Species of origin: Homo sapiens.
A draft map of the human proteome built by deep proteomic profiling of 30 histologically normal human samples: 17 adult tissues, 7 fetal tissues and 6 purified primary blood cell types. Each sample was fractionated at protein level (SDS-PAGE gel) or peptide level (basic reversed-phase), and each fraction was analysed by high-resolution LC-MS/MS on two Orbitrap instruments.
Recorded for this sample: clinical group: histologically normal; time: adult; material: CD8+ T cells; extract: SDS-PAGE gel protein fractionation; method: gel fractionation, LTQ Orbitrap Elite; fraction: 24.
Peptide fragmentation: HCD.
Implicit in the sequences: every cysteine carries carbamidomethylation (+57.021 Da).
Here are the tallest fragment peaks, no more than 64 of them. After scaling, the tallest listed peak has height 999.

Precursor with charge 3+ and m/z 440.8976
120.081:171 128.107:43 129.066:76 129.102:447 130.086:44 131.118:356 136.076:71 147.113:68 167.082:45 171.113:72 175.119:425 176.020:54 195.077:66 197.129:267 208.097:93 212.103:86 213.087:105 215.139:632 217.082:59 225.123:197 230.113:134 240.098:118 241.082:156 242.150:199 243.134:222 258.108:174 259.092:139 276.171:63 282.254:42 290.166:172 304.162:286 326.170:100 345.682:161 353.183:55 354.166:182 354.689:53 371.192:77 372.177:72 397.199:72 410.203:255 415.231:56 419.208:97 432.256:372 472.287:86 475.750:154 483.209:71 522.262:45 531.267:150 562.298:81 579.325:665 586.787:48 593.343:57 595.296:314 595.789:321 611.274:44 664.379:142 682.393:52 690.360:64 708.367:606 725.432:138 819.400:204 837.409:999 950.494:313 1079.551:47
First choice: LQELEEFKER (90%); alternatively LQEIEEFKER (10%)
Mods: none
Elemental formula: C58H93N15O20
Theoretical neutral mass: 1319.6721 Da
Precursor error: -0.9 ppm
Matched intensity: 74%
Fragment ions (top candidate): 120.081 (F immonium), 175.119 (y1), 215.139 (int EL-CO), 225.123 (b2-NH3), 230.113 (int QE-CO), 240.098 (int QE-H2O), 241.082 (int EE-H2O), 242.150 (b2), 243.134 (int EL), 258.108 (int QE), 259.092 (int EE), 276.171 (int FK), 290.166 (y4^2+), 304.162 (y2), 345.682 (y5-H2O^2+), 353.183 (b3-H2O), 354.166 (b3-NH3), 354.689 (y5^2+), 371.192 (b3), 372.177 (int ELE), 410.203 (y6-H2O^2+), 415.231 (y3-NH3), 419.208 (y6^2+), 432.256 (y3), 475.750 (y7^2+), 531.267 (y8-H2O^2+), 562.298 (y4-NH3), 579.325 (y4), 595.296 (y9-H2O^2+), 595.789 (y9-NH3^2+), 690.360 (y5-H2O), 708.367 (y5), 819.400 (y6-H2O), 837.409 (y6), 950.494 (y7)